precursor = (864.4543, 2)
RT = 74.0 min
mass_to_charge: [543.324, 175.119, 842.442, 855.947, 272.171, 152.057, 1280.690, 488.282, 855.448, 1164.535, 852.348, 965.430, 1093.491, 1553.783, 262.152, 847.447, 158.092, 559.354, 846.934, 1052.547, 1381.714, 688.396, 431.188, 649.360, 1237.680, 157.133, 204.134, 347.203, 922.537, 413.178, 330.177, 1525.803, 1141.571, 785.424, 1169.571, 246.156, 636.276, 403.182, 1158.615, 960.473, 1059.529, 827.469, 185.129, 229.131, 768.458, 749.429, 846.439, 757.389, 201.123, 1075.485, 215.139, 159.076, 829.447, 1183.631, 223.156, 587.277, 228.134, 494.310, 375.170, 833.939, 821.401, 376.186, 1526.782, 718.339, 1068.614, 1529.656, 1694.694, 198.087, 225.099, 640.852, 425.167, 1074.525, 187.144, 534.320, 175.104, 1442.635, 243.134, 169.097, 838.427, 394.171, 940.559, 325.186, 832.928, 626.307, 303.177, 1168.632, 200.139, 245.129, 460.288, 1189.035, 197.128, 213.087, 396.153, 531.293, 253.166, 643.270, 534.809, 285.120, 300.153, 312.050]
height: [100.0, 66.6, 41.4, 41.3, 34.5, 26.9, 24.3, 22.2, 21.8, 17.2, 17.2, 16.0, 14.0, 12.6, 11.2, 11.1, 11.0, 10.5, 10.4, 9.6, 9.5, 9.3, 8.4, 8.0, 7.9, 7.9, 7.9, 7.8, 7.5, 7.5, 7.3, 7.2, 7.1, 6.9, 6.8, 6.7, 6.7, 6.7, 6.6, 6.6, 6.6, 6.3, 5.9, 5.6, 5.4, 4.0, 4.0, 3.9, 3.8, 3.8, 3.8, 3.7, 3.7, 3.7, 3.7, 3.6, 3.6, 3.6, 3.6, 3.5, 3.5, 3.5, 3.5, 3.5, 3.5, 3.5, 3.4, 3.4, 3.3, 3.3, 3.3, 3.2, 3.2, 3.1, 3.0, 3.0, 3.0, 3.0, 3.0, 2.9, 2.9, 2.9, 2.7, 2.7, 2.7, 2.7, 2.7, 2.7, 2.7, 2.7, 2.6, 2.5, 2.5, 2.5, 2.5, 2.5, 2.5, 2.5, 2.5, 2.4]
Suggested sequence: ASGNTPDQLREVITAR
Conf.: 99%
Mods: none | Mass error: -1.3 ppm | Share of listed intensity explained: 49% | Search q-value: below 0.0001
Matched peaks: 158.092 y1-NH3+ | 159.076 b2+ | 175.119 y1+ | 187.144 int IT-CO | 197.128 int IT-H2O | 198.087 b3-H2O+ | 213.087 int PD | 215.139 int IT | 229.131 y2-NH3+ | 246.156 y2+ | 330.177 y3-NH3+ | 347.203 y3+ | 413.178 b5-H2O+ | 431.188 b5+ | 460.288 y4+ | 534.320 y9-H2O++ | 534.809 y9-NH3++ | 543.324 y9++ | 559.354 y5+ | 626.307 b12-NH3++ | 640.852 y11-NH3++ | 643.270 b7+ | 649.360 y11++ | 688.396 y6+ | 785.424 y14++ | 827.469 y7-NH3+ | 855.448 p-H2O++ | 855.947 p-NH3++ | 940.559 y8-NH3+ | 1068.614 y9-NH3+ | 1183.631 y10-NH3+ | 1280.690 y11-NH3+ | 1381.714 b13+ | 1525.803 a15+ | 1553.783 b15+
Probable second peptide in the scan: ISSDYAQLSEMQDSR, charge 2, m/z 865.39; its peaks: 201.123 b2+ | 262.152 y2+ | 403.182 b4+ | 636.276 y5+ | 852.348 y7+ | 965.430 y8+ | 1093.491 y9+ | 1164.535 y10+ | 1529.656 y13+

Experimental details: The study's record names Alteromonas macleodii and Ruegeria pomeroyi DSS-3. Protein extracts, tryptic digest; trap and C18 Reprosil-Gold nanoLC column, 190 min formic acid/acetonitrile gradient; Orbitrap Fusion, orbitrap MS1 at 240000 resolution, data-dependent ion-trap MS/MS, label-free. Sample details: strain: DSS-3; material: cells; medium: glucose + acetate. The peptides result from digestion with trypsin. Instrument used: Orbitrap Fusion.